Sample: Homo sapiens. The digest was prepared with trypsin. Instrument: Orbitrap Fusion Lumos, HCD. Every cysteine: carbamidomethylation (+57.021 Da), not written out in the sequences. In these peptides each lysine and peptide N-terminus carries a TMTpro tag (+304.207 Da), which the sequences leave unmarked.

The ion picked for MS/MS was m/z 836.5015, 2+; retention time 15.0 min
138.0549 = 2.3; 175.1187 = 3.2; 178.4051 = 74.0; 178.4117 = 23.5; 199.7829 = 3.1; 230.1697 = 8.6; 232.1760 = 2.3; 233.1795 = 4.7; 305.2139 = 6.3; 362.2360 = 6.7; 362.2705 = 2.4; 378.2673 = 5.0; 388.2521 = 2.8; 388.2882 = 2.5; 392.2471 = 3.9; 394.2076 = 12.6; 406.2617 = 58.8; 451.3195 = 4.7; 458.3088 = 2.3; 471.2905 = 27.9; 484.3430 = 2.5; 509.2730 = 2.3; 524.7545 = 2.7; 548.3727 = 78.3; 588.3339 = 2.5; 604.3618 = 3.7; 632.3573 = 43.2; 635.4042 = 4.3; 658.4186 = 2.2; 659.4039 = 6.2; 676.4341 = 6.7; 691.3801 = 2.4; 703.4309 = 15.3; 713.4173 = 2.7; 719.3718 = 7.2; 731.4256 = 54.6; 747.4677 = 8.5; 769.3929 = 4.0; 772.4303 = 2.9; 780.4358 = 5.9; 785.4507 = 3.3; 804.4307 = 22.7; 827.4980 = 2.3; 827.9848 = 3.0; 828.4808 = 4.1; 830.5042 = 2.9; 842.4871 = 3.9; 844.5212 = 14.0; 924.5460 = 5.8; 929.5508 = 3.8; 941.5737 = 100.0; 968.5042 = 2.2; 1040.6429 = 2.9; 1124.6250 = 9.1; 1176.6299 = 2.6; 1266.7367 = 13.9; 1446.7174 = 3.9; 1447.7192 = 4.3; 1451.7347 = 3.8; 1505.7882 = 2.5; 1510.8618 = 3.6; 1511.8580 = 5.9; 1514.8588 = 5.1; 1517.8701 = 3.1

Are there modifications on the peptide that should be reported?
Modifications to report: none.

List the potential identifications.
TPEVPPAQPK
Posterior probability: 99%

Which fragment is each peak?
305.2139 cleaved tag
378.2673 a1
394.2076 internal-PPAQ
406.2617 b1
451.3195 y1
471.2905 y6++
548.3727 y2
604.3618 a3
632.3573 b3
658.4186 y3-H2O
659.4039 y3-NH3
676.4341 y3
703.4309 a4
713.4173 b4-H2O
731.4256 b4
747.4677 y4
827.4980 precursor-H2O++
827.9848 precursor-NH3++
828.4808 b5
844.5212 y5
924.5460 y6-NH3
941.5737 y6
1040.6429 y7
1124.6250 b8
1266.7367 y9